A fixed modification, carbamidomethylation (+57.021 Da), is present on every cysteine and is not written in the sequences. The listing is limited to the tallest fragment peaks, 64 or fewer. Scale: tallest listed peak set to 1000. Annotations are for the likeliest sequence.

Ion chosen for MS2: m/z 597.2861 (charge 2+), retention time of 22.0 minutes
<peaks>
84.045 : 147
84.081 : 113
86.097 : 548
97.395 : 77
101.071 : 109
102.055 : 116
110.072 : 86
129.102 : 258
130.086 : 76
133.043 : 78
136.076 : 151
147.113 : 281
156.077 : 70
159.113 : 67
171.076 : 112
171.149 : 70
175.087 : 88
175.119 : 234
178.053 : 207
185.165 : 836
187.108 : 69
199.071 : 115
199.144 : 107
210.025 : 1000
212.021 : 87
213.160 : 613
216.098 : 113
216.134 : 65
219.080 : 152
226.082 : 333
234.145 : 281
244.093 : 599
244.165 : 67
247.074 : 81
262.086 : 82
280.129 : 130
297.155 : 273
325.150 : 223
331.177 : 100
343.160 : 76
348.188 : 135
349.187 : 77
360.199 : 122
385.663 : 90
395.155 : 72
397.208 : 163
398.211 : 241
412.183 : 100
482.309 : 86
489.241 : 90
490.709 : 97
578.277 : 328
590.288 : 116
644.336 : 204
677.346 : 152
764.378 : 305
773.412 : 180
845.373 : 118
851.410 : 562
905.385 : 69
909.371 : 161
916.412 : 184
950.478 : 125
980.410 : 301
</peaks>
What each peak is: 147.113 is y1 +K; 234.145 is y2 +S; 348.188 is y3 +N; 578.277 is y5 +TE; 677.346 is y6 +V; 764.378 is y7 +S; 851.410 is y8 +S; 950.478 is y9 +V; 244.093 is b2 +EN; 343.160 is b3 +V; 129.102 is y1-H2O; 130.086 is y1-NH3; 216.134 is y2-H2O; 226.082 is b2-H2O; 325.150 is b3-H2O; 412.183 is b4-H2O; 102.055 is a1; 216.098 is a2; 84.045 is imm(E-H2O); 84.081 is imm(K-NH3)
Sequences that fit:
* ENVSSVTENSK (prob. 99%)
Elemental formula: C47H80N14O22
Mass error: +0.4 ppm
Intensity explained: 35%
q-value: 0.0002
Protein match: Beta-taxilin (PLOB_00000423, A0ABN8MN34)
Residues: 511-521
Protein's organism: Porites lobata
Measured neutral mass: 1192.558 Da
Order not fixed by the main ion series: E1-N2, T7-E8

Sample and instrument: Species of origin: Porites lobata. Conditions of this sample: material: coral fragment; extract: host S9 post-mitochondrial protein fraction, tryptic digest. Digestion of the proteins employed trypsin. Tandem mass spectra were obtained on Q Exactive by means of HCD fragmentation.